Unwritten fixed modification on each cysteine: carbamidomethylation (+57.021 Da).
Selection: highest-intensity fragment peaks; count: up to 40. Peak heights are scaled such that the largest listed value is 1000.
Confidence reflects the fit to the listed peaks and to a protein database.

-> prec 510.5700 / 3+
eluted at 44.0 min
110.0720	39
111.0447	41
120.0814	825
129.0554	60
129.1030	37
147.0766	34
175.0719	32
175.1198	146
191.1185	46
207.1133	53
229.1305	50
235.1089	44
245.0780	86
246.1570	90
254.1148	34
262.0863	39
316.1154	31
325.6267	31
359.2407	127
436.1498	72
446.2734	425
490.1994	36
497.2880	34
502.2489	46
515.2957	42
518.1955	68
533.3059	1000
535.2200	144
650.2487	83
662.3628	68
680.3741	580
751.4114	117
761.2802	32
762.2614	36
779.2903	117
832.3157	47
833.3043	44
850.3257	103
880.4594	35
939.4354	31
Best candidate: SSM[+15.9949]NVDEAFSSLAR
Certainty: confident
Calculated mass: 1528.6828 Da
Error: +3.5 ppm
Intensity explained: 91%
Backbone bonds with an ion: 11 of 13
Source protein: Ras-related protein Rab-13 (RAB13, P51153)
Location: 154-167
Observed mass: 1528.688 Da
Explained peaks: 175.1198 [y(1)], 246.1570 [y(2)], 359.2407 [y(3)], 446.2734 [y(4)], 533.3059 [y(5)], 680.3741 [y(6)], 751.4114 [y(7)], 880.4594 [y(8)], 175.0719 [b(2)], 436.1498 [b(4)], 535.2200 [b(5)], 650.2487 [b(6)], 779.2903 [b(7)], 850.3257 [b(8)], 229.1305 [y(2)-NH3], 515.2957 [y(5)-H2O], 662.3628 [y(6)-H2O], 518.1955 [b(5)-NH3], 761.2802 [b(7)-H2O], 762.2614 [b(7)-NH3], 832.3157 [b(8)-H2O], 833.3043 [b(8)-NH3], 147.0766 [a(2)], 207.1133 [int(FS-CO)], 235.1089 [int(FS)], 245.0780 [int(DE)], 262.0863 [int(M[+15.9949]N)], 316.1154 [int(DEA)], 120.0814 [imm. F]

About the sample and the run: The sample was sourced from Homo sapiens. Protein cleavage by trypsin. Spectra were acquired by HCD fragmentation.